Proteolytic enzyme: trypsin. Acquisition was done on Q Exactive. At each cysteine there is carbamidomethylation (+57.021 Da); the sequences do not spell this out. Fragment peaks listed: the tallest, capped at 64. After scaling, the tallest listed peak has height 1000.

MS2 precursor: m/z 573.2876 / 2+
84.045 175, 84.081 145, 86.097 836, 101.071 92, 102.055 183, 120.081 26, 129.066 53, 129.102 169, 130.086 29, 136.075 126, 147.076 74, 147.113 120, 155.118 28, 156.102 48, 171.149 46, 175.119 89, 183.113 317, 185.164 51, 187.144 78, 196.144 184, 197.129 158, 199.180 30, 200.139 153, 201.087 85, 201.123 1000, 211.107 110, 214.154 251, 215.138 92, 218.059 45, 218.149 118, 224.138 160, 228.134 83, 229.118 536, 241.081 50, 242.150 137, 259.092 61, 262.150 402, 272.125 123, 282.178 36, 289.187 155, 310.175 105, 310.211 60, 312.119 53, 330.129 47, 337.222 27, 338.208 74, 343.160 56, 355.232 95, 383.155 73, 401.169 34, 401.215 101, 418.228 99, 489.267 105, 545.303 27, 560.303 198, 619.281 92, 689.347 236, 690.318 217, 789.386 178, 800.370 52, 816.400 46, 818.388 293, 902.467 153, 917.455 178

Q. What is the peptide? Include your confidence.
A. EVVEEAAEAAK, 0.99

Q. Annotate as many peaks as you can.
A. 147.11 is y1+ | 218.15 is y2+ | 289.19 is y3+ | 418.23 is y4+ | 489.27 is y5+ | 560.30 is y6+ | 689.35 is y7+ | 818.39 is y8+ | 917.46 is y9+ | 229.12 is b2+ | 129.10 is y1-H2O+ | 130.09 is y1-NH3+ | 200.14 is y2-H2O+ | 800.37 is y8-H2O+ | 211.11 is b2-H2O+ | 310.18 is b3-H2O+ | 102.06 is a1+ | 201.12 is a2+ | 272.13 is internal EAA | 312.12 is internal EEA-H2O | 330.13 is internal EEA | 343.16 is internal AAEA | 401.17 is internal EEAA | 84.05 is imm. E-H2O | 84.08 is imm. K-NH3
Probably mixed in: QLIVANAGDSR (2+, m/z 572.31): 175.12 is y1+ | 242.15 is b2+ | 262.15 is y2+ | 355.23 is b3+ | 619.28 is y6+ | 690.32 is y7+ | 789.39 is y8+ | 902.47 is y9+